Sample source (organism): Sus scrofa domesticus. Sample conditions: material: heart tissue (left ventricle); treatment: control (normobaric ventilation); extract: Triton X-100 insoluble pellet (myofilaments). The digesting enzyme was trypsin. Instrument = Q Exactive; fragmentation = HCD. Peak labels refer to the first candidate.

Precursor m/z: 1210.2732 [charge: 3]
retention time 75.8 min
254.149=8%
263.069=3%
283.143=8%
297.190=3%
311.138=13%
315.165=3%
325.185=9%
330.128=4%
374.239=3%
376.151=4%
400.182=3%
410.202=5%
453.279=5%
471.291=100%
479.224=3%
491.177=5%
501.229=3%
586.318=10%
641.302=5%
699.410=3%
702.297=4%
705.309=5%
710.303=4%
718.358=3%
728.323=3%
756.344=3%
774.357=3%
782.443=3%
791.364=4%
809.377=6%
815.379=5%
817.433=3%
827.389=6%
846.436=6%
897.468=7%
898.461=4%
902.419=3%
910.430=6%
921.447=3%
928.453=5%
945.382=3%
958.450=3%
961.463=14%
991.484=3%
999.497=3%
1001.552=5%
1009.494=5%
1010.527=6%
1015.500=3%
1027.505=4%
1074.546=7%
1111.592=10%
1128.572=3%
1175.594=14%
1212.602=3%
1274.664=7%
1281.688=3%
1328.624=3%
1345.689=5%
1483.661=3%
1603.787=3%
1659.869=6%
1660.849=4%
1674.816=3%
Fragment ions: 374.239 y4 | 471.291 y5 +P | 586.318 y6 +D | 846.436 y8 +M[+15.9949]L | 961.463 y9 +D | 1074.546 y10 +L | 1175.594 y11 +T | 1274.664 y12 +V | 1345.689 y13 +A | 1603.787 y15 +EE | 1674.816 y16 +A | 311.138 b2 +YF | 410.202 b3 +V | 728.323 b7 | 827.389 b8 +V | 1027.505 b10 +TV | 782.443 y8-CH4SO | 897.468 y9-CH4SO | 1111.592 y11-CH4SO | 479.224 b4-H2O | 809.377 b8-H2O | 910.430 b9-H2O | 1009.494 b10-H2O | 1483.661 b15-H2O | 283.143 a2 | 254.149 internal-PGV | 263.069 internal-DM[+15.9949] | 315.165 internal-TVN | 325.185 internal-PGVA | 330.128 internal-AEE | 376.151 internal-LDM[+15.9949] | 400.182 internal-VNAD | 491.177 internal-DM[+15.9949]LD
Top hit: YFVSSGSVTVNADSSVQLLAEEAVTLDM[+15.9949]LDPGVAK
Confidence: 99%
PTMs: oxidation on M28 | Formula: C158H254N38O57S | Precursor mass error: +3.1 ppm | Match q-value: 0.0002 | Observed mass: 3627.798 Da | Residues whose order the peaks leave open: Y1-F2, S4-S7, T9-V10, N11-L19, M28-L29, G32-K35